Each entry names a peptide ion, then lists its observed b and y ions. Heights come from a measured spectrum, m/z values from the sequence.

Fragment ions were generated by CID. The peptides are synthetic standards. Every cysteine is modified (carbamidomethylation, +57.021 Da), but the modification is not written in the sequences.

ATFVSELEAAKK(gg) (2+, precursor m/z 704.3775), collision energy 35
261.156 33 y1
320.160 8 b3
389.251 49 y2
419.229 13 b4
460.288 40 y3
495.267 3 y8++
506.261 5 b5
531.325 67 y4
544.801 5 y9++
574.303 1 b11++
618.335 39 y10++
635.304 10 b6
660.367 78 y5
668.859 4 y11++
748.388 12 b7
773.452 58 y6
877.430 16 b8
902.494 33 y7
948.467 17 b9
989.526 100 y8
1019.504 25 b10
1088.595 19 y9
1147.599 6 b11
1235.663 4 y10

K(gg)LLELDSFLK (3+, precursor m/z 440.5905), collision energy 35
130.602 2 y2++
147.113 7 y1
235.160 16 b3++
247.652 4 y4++
260.197 6 y2
299.682 35 b4++
305.166 16 y5++
356.229 100 b2
361.708 65 y6++
407.265 10 y3
413.737 39 b6++
426.229 18 y7++
457.253 7 b7++
469.313 40 b3
482.771 25 y8++
494.297 41 y4
530.787 6 b8++
539.313 2 y9++
587.329 27 b9++
598.356 80 b4
609.324 90 y5
711.440 9 b5
722.408 37 y6
826.467 2 b6
851.451 19 y7
1060.567 2 b8

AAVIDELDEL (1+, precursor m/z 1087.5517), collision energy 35
355.234 1 b4
470.261 3 b5
599.304 10 b6
618.298 3 y5
712.388 18 b7
733.325 4 y6
827.415 26 b8
846.409 7 y7
945.478 4 y8
956.457 100 b9

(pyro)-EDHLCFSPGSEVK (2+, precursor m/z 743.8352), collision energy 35
246.181 7 y2
364.125 64 b3
375.224 3 y3
462.256 4 y4
477.209 39 b4
484.700 2 b8++
513.211 1 b9++
519.277 7 y5
562.276 1 y10++
616.330 92 y6
621.248 3 b11++
630.806 22 y11++
637.240 53 b5
670.782 4 b12++
688.319 2 y12++
703.362 72 y7
784.308 33 b6
850.430 66 y8
871.340 37 b7
968.393 2 b8
1010.461 100 y9
1025.415 6 b9
1112.447 4 b10
1123.545 37 y10
1241.489 27 b11
1340.558 20 b12

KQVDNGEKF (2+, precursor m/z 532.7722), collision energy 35
166.086 15 y1
257.161 20 b2
294.181 20 y2
356.229 25 b3
386.185 10 b7++
423.224 15 y3
450.233 90 b8++
468.725 25 y8++
471.256 75 b4
480.245 20 y4
594.288 100 y5
642.321 5 b6
709.315 55 y6
771.363 100 b7
808.384 50 y7
899.458 25 b8
936.442 55 y8

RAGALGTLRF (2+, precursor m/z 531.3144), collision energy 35
166.086 11 y1
228.146 3 b2
263.658 3 b6++
285.167 3 b3
297.174 5 y5++
314.182 2 b7++
322.187 7 y2
356.204 10 b4
370.724 2 b8++
435.271 31 y3
448.775 100 b9++
453.264 3 y9++
469.288 23 b5
526.310 3 b6
536.319 2 y4
593.341 16 y5
627.357 41 b7
706.425 10 y6
740.441 49 b8
777.462 3 y7
834.483 25 y8
896.542 13 b9
905.520 34 y9

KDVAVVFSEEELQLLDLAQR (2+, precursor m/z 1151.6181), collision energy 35
343.198 4 b3
374.215 9 y3
414.235 4 b4
487.299 46 y4
513.303 16 b5
602.326 41 y5
612.372 22 b6
715.410 33 y6
728.886 2 y12++
759.440 22 b7
828.494 53 y7
846.472 9 b8
956.552 48 y8
975.515 15 b9
1030.057 1 y18++
1064.562 1 b19++
1069.636 46 y9
1087.571 55 y19++
1104.557 18 b10
1198.679 36 y10
1233.600 23 b11
1327.722 42 y11
1346.684 32 b12
1456.764 35 y12
1474.742 27 b13
1543.796 86 y13
1587.826 26 b14
1690.865 100 y14
1700.911 32 b15
1789.933 59 y15
1815.938 23 b16
1889.001 12 y16
1929.021 11 b17
1960.039 6 y17
2000.059 5 b18

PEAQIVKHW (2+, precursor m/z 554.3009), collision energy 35
205.097 30 y1
227.103 57 b2
298.140 36 b3
341.705 7 y5++
342.156 100 y2
383.727 2 b7++
405.735 2 y6++
426.198 39 b4
441.253 57 y7++
452.256 52 b8++
470.251 39 y3
505.775 25 y8++
539.282 59 b5
569.319 39 y4
638.351 56 b6
682.404 43 y5
766.446 39 b7
810.462 18 y6
881.499 77 y7
903.505 18 b8
1010.542 8 y8

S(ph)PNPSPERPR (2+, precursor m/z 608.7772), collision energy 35
272.172 2 y2
371.204 1 y6++
379.101 2 b3
419.730 19 y7++
428.273 4 y3
476.752 81 y8++
525.278 100 y9++
654.368 2 y5
789.281 1 b7
838.453 5 y7
945.383 1 b8